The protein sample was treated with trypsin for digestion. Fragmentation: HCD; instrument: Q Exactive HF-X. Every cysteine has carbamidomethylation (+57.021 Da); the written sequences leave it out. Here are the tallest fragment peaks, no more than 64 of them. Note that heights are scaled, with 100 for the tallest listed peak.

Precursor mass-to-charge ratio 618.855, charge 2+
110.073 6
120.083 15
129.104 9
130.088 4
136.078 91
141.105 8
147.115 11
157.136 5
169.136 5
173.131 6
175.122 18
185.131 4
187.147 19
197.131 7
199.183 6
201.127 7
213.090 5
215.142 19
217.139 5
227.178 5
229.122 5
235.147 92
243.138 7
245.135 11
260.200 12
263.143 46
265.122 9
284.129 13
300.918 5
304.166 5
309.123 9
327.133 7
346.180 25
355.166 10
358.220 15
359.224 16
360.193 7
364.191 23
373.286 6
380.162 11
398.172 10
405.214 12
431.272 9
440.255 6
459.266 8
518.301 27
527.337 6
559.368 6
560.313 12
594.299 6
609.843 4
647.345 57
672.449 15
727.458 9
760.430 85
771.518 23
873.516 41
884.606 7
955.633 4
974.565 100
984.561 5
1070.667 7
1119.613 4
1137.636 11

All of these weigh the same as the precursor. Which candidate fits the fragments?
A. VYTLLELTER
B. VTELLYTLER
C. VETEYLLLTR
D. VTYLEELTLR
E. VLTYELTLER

Option A.

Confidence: very strong, 99%
Peak labels: y8 at 974.57; a2 at 235.15; Imm-Y at 136.08; y6 at 760.43; y5 at 647.35; b2 at 263.14; y7 at 873.52; y4 at 518.30; b3-H2O at 346.18; b3 at 364.19; int(TL-CO) at 187.15; int(TL) at 215.14; y1 at 175.12; y3 at 405.21; y9-H2O²⁺ at 560.31; y9 at 1137.64; int(YT) at 265.12; b4-H2O at 459.27; int(LE) at 243.14; int(TL-H2O) at 197.13; int(LL-CO) at 199.18; int(LL) at 227.18; y2 at 304.17; prec-H2O²⁺ at 609.84; y9-H2O at 1119.61